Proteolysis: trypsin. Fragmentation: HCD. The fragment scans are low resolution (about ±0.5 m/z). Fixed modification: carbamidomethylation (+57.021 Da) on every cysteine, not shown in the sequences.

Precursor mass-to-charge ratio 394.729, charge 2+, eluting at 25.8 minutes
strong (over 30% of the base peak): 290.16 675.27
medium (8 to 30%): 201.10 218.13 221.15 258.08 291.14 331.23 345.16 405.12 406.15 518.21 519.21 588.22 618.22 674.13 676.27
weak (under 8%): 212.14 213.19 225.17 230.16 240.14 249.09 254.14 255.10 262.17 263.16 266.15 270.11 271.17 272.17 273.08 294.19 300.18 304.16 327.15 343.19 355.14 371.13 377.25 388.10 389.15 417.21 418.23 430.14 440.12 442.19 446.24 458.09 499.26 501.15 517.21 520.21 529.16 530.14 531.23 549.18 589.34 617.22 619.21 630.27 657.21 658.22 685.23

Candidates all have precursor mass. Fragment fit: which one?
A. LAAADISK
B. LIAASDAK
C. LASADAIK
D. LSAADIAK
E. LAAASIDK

Candidate D: LSAADIAK. Number of matched b and y ions: 3 for A, 2 for B, 8 for C, 11 for D and 3 for E.

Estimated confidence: 0.99
Fragment assignments:
218.13 → y2
331.23 → y3
446.24 → y4
517.21 → y5
588.22 → y6
675.27 → y7
201.10 → b2
272.17 → b3
343.19 → b4
458.09 → b5
499.26 → y5-H2O
254.14 → b3-H2O
440.12 → b5-H2O
589.34 → y6+i
676.27 → y7+i